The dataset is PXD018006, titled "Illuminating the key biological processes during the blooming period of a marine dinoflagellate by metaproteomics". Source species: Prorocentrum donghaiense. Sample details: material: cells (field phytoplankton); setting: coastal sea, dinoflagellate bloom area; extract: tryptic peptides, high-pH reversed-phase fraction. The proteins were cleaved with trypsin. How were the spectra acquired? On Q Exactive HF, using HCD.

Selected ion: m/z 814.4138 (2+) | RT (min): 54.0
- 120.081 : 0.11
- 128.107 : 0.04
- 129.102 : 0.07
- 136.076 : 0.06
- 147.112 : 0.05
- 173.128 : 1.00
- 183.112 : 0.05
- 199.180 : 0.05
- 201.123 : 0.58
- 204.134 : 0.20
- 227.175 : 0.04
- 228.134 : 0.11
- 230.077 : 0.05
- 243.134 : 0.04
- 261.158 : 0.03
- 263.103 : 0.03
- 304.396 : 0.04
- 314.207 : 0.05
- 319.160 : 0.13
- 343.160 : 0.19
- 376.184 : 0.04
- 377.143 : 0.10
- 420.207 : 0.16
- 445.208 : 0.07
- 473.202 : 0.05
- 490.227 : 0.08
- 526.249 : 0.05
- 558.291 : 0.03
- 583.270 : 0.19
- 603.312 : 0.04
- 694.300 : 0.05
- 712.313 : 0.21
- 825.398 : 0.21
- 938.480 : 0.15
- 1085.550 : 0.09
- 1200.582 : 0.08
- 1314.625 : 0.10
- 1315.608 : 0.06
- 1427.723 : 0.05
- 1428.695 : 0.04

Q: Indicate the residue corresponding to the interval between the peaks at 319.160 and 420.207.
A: Delta = 101.047; match: threonine (T) (residue mass 101.048).

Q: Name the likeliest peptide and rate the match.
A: {"SILNDFLIEYTDGK": "very strong"}

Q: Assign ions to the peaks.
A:
120.081: Imm-F
129.102: y1-H2O
136.076: Imm-Y
147.112: y1
173.128: a2
183.112: b2-H2O
199.180: int IL-CO
201.123: b2
204.134: y2
227.175: int IL
228.134: int LN
230.077: int ND
243.134: int IE
261.158: int FL
263.103: int DF
314.207: b3
319.160: y3
343.160: int LND
376.184: int DFL
377.143: int NDF
420.207: y4
490.227: int LNDF
526.249: b5-NH3
583.270: y5
694.300: y6-H2O
712.313: y6
825.398: y7
938.480: y8
1085.550: y9
1200.582: y10
1314.625: y11